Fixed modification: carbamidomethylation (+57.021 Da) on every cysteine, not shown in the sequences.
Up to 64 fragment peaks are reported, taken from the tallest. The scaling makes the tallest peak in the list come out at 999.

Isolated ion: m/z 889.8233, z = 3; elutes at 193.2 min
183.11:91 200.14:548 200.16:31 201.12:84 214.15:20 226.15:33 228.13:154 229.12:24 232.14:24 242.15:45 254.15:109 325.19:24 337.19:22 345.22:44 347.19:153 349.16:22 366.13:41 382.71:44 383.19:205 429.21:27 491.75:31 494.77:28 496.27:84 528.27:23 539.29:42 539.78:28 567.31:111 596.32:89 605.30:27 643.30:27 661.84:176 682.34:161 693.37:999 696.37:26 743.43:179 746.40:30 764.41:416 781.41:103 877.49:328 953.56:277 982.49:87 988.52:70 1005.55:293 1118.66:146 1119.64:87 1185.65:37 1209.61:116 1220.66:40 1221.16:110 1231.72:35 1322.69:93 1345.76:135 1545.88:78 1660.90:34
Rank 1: NIPGVELANVN[Deamidated]SLNLLQLAPGGHLGR
Chance of being right: 80%
Next best: NIPGVELAN[Deamidated]VNSLNLLQLAPGGHLGR (15%)
Neutral mass: 2666.448 Da
Assignments for the leading candidate:
  232.14 y2 +GR
  345.22 y3 +L
  596.32 y6 +GGH
  693.37 y7 +P
  347.19 y7²⁺
  764.41 y8 +A
  382.71 y8²⁺
  877.49 y9 +L
  1005.55 y10 +Q
  1231.72 y12 +LL
  1345.76 y13 +N
  1545.88 y15 +SL
  1660.90 y16 +N[Deamidated]
  1220.66 y24²⁺
  228.13 b2 +NI
  325.19 b3 +P
  1209.61 b12
  1322.69 b13 +L
  988.52 y10-NH3
  494.77 y10-NH3²⁺
  200.14 a2
  183.11 internal-SL-H2O
  201.12 internal-SL
  214.15 internal-LQ-CO
  229.12 internal-VE
  242.15 internal-LQ
  254.15 internal-PGV
  349.16 internal-PGGH
  383.19 internal-PGVE
  496.27 internal-PGVEL
  567.31 internal-PGVELA
  1221.16 y24²⁺+i

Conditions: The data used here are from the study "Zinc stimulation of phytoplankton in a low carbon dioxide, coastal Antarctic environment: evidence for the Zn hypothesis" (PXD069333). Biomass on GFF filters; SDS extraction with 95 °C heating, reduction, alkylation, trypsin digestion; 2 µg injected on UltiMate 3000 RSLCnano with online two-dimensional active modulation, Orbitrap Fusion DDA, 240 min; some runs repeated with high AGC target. The sample: organism: marine phytoplankton community (marine metagenome); material: seawater particulate biomass on GFF filter; setting: coastal Antarctic surface ocean, shipboard incubation; treatment: iron + zinc. Digestion protease: trypsin. Spectra from Orbitrap Fusion.